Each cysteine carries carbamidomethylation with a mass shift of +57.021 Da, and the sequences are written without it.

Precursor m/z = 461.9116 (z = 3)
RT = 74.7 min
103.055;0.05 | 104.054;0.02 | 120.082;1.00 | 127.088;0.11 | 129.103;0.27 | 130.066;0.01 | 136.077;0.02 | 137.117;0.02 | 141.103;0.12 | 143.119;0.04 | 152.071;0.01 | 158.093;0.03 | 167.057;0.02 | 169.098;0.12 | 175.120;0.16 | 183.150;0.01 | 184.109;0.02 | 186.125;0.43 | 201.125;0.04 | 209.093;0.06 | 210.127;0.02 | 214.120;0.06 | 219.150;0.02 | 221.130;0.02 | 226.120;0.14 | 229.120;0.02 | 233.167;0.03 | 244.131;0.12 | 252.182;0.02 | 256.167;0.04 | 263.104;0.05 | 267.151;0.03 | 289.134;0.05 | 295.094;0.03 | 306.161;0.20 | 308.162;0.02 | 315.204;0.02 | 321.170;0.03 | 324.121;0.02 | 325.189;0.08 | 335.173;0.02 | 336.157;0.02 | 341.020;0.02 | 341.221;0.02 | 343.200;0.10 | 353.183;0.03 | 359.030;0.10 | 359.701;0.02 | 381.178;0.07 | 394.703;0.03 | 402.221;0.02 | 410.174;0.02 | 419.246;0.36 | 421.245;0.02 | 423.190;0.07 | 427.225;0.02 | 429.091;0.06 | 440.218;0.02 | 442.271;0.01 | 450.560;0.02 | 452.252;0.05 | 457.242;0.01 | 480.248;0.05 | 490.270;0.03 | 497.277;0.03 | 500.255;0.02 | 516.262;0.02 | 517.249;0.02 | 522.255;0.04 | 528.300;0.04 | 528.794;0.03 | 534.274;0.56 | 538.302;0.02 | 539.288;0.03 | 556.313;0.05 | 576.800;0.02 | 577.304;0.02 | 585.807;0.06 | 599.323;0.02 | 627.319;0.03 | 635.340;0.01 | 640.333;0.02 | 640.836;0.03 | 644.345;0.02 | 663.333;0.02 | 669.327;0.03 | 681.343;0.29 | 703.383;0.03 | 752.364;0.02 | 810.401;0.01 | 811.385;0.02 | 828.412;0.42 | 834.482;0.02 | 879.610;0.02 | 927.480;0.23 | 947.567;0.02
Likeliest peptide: NVDKVFFDLMR [99%]
Mods: none | Monoisotopic mass: 1382.7017 Da | Mass error: +8.2 ppm | Share of listed intensity explained: 66% | Bonds covered: 9 of 10 | Measured neutral mass: 1382.713 Da | Residues the ladder does not order: D3-K4
Assignments: immonium F = 120.082, y4+ = 534.274, a2+ = 186.125, y6+ = 828.412, y3+ = 419.246, y5+ = 681.343, y7+ = 927.480, y2+ = 306.161, y1+ = 175.120, internal DK = 244.131, internal VDK = 343.200, y9++ = 585.807, b2+ = 214.120, b5+ = 556.313, y2-NH3+ = 289.134, internal FD = 263.104, internal DL-CO = 201.125, internal DKVF = 490.270, b5-NH3+ = 539.288, b6+ = 703.383, y1-NH3+ = 158.093, y5-H2O+ = 663.333, y4-H2O+ = 516.262, internal FFD = 410.174, y4-NH3+ = 517.249, b5-H2O+ = 538.302, immonium M = 104.054, b4-NH3+ = 440.218, internal DL = 229.120, y3-NH3+ = 402.221, y3++ = 210.127, y9-H2O++ isotope = 577.304, y6-NH3+ = 811.385, y9-H2O++ = 576.800, y6-H2O+ = 810.401, y10++ = 635.340, internal VDKV = 442.271, b4+ = 457.242

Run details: The biological source of the sample is Homo sapiens. Sample details: extract: whole proteome; method: triplex SILAC (light/medium/heavy), basic reversed-phase fractionation, Q Exactive; silac mix: light DMSO, medium lenalidomide 1 uM, heavy lenalidomide 10 uM; fraction: 22. Ion dissociation was performed by HCD.